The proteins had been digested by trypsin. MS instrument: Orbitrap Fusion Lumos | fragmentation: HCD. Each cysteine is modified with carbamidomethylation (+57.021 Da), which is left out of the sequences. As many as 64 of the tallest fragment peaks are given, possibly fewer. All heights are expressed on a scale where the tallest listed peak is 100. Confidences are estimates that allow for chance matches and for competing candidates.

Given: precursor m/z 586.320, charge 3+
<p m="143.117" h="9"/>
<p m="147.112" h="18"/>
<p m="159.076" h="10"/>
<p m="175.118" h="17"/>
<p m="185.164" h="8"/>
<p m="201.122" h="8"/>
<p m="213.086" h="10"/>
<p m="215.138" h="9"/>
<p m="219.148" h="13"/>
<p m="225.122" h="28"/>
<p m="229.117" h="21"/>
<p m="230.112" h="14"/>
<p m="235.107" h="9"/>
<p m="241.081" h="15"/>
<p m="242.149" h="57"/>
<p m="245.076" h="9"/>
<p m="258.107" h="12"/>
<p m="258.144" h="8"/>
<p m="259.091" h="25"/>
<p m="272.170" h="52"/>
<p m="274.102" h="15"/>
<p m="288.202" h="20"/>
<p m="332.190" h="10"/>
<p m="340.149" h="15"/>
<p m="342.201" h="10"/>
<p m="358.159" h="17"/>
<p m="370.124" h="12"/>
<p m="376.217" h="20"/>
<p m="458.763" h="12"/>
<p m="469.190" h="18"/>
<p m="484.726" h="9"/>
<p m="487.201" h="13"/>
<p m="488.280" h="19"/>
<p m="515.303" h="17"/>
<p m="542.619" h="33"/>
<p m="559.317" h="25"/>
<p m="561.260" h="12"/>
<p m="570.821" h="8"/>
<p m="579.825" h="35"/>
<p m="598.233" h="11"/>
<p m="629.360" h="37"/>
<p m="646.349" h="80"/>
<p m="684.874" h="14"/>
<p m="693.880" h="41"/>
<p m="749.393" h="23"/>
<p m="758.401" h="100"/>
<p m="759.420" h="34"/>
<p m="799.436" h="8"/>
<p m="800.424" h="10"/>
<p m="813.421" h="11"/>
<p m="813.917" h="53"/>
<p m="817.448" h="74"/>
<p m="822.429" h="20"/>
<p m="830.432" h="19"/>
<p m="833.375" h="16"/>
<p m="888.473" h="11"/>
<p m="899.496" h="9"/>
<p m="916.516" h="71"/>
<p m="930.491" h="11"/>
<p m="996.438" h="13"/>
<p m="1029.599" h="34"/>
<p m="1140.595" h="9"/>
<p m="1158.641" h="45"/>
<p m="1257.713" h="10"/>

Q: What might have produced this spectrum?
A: IQEEVEIVGLRDTQK
Chance of being right: 99%
Alternative assignments: n/a

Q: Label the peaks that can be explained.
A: y1 = 147.112, internal EV-CO = 201.122, b2-NH3 = 225.122, internal EV = 229.117, internal TQ = 230.112, internal EE-H2O = 241.081, b2 = 242.149, internal QE = 258.107, y2-NH3 = 258.144, internal EE = 259.091, internal EEV-H2O = 340.149, internal VEI = 342.201, internal EEV = 358.159, y3 = 376.217, y8^2+ = 458.763, internal EEVE = 487.201, y9^2+ = 515.303, y10-H2O^2+ = 570.821, y10^2+ = 579.825, y11^2+ = 629.360, y12-H2O^2+ = 684.874, y12^2+ = 693.880, y13-H2O^2+ = 749.393, y13^2+ = 758.401, y7-H2O = 799.436, y7-NH3 = 800.424, y14-H2O^2+ = 813.421, y14-NH3^2+ = 813.917, y7 = 817.448, y14^2+ = 822.429, y8-NH3 = 899.496, y8 = 916.516, y9 = 1029.599, y10 = 1158.641, y11 = 1257.713

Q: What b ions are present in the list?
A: b2.